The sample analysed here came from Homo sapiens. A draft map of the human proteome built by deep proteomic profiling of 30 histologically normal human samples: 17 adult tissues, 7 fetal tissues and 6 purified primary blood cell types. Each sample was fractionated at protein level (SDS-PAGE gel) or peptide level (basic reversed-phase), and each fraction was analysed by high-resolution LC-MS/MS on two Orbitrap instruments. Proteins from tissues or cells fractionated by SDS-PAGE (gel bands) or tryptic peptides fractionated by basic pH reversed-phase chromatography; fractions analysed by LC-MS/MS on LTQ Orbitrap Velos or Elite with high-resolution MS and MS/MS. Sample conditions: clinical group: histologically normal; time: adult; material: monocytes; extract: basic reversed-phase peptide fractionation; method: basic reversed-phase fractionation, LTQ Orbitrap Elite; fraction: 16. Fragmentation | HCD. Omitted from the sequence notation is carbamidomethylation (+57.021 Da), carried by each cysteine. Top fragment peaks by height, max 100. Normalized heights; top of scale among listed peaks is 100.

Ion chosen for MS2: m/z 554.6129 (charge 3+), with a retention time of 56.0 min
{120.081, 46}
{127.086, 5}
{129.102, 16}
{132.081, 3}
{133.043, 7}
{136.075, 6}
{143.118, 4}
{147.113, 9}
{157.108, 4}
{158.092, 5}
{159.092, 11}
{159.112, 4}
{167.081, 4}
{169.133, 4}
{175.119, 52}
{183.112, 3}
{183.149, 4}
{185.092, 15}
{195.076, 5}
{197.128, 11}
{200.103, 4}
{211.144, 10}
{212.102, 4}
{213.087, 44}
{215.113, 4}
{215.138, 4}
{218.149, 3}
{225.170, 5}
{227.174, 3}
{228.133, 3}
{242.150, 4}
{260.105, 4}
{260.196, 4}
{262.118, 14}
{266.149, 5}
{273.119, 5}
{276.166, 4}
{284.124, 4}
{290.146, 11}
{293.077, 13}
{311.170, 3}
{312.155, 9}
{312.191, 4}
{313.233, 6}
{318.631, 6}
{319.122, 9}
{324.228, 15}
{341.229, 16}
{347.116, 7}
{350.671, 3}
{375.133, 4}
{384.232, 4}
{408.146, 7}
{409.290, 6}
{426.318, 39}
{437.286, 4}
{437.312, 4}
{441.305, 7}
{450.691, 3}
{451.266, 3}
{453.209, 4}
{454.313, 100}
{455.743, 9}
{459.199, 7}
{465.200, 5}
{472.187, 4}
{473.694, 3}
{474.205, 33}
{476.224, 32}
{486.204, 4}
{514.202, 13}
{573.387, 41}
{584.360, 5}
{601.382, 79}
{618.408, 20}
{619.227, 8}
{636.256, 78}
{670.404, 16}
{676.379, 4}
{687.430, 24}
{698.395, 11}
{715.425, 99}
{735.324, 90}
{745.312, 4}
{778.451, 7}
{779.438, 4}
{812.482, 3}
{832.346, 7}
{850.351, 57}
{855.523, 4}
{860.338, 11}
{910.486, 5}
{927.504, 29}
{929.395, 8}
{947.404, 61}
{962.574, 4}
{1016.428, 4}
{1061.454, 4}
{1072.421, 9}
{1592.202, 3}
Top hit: RLALFNPDVCWDR
Probability: 99%
Molecular formula: C74H112N22O20S; Bonds covered: 10 of 12; Protein: Cytochrome c oxidase subunit NDUFA4 (NDUFA4, O00483); Taxon: Homo sapiens
Interpreted peaks:
454.313  b4
715.425  b6
735.324  y5
601.382  b5
636.256  y4
947.404  y7
850.351  y6
175.119  y1
120.081  imm. F
213.087  int(PD)
573.387  a5
426.318  a4
474.205  y7 2+
476.224  y3
927.504  b8
687.430  a6
341.229  b3
185.092  int(PD-CO)
262.118  int(FN)
290.146  y2
159.092  imm. W
698.395  b6-NH3
319.122  int(CW-CO)
455.743  b8-NH3 2+
312.155  int(PDV)
619.227  y4-NH3
929.395  y7-H2O
133.043  imm. C(cam)
459.199  y3-NH3
832.346  y6-H2O
347.116  int(CW)
318.631  y4 2+
313.233  a3
127.086  b2-NH3 2+
910.486  b8-NH3
158.092  y1-NH3
465.200  y7-H2O 2+
273.119  y2-NH3
584.360  b5-NH3
437.286  b4-NH3
375.133  int(DVC)
1061.454  y8
212.102  int(NP)
260.105  int(VC)
157.108  y1-H2O
472.187  int(PDVC)
812.482  b7